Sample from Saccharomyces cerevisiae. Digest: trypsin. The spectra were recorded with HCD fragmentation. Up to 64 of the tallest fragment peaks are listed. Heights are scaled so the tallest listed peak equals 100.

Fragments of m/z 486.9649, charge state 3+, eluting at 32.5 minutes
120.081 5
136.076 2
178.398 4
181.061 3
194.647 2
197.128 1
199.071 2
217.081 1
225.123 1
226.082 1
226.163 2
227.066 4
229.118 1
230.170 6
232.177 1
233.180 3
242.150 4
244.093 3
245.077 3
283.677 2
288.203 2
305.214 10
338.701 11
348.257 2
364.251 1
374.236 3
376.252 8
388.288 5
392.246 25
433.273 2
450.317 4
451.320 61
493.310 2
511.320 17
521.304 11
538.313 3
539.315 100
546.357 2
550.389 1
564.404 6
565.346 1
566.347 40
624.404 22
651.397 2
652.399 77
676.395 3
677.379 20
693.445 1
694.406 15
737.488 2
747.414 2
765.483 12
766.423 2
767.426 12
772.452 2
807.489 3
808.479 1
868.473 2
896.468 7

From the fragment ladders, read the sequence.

The precursor appears at m/z 486.9649 with charge 3+; its neutral mass is 1457.873 Da.

Start at 19.018 (water plus a proton) and follow the y series from the C-terminus:
y1 451.320: +432.302 = K(+304.21)
y2 566.347: +115.027 = D
y3 694.406: +128.059 = Q
y4 807.489: +113.083 = L/I
Whole peptide (MH+) minus the last y ion: 651.39 = a gap of unknown composition

b-ion series, N-terminus onward, starting at 1.007 (a proton):
b1 392.246: +391.239 = S with the terminal +304.21
b2 539.315: +147.069 = F
b3 652.399: +113.084 = L/I
b4 765.483: +113.084 = L/I
(MH+ - H2O) less the final b ion: 675.39 = a gap of unknown composition

Record: peptide [TMTpro]-SFILQDK[TMTpro], matched; mass 1457.874 Da, calculated. The mass differences alone cannot distinguish L from I.

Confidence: 0.98
Explained peaks: immonium F = 120.081 | y1^2+ = 226.163 | internal LQ = 242.150 | internal QD = 244.093 | y2^2+ = 283.677 | cleaved tag = 305.214 | y3-H2O^2+ = 338.701 | a1 = 364.251 | b1 = 392.246 | y1 = 451.320 | a2 = 511.320 | b2-H2O = 521.304 | b2 = 539.315 | y2 = 566.347 | a3 = 624.404 | b3 = 652.399 | y3-H2O = 676.395 | y3-NH3 = 677.379 | y3 = 694.406 | a4 = 737.488 | b4 = 765.483 | y4 = 807.489